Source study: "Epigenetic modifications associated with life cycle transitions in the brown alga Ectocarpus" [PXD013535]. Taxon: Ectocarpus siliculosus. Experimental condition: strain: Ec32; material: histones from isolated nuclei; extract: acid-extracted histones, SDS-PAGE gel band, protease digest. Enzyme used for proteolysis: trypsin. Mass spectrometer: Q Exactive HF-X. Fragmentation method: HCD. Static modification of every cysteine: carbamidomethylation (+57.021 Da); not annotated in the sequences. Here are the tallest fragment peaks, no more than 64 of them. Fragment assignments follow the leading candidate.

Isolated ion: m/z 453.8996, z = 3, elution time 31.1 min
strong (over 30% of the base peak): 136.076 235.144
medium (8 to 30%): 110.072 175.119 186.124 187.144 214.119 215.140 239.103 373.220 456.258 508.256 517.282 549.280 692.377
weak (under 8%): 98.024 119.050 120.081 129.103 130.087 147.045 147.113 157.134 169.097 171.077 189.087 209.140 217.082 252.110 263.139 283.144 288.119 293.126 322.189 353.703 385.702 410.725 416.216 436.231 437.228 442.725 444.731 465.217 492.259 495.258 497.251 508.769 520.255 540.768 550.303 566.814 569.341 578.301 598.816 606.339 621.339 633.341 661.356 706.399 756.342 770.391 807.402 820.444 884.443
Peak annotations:
- 110.072: imm H
- 136.076: imm Y
- 175.119: y1+
- 186.124: internal VN-CO
- 214.119: internal VN
- 235.144: a2+
- 252.110: internal NH
- 263.139: b2+
- 353.703: y6-CH4SO++
- 373.220: y3+
- 385.702: y6++
- 410.725: y7-CH4SO++
- 442.725: y7++
- 456.258: y4-CH4SO+
- 492.259: y8++
- 517.282: y9-CH4SO++
- 520.255: y4+
- 540.768: y9-NH3++
- 549.280: y9++
- 566.814: y10-CH4SO++
- 569.341: y5-CH4SO+
- 598.816: y10++
- 633.341: y5+
- 706.399: y6-CH4SO+
- 770.391: y6+
- 820.444: y7-CH4SO+
- 884.443: y7+
Candidate peptides:
1) YVNVNHIM[Oxidation]PTR (99%)
Elemental formula: C59H94N18O17S
Theoretical neutral mass: 1358.6765 Da
Mass error: +0.3 ppm
Cleavages seen: 9 of 10
From protein: 60S ribosomal protein L27 (Esi_0016_0132, D7FLL5)
Protein positions: 93-103
Organism: Ectocarpus siliculosus
Measured neutral mass: 1358.677 Da
Order taken from the database: P9-T10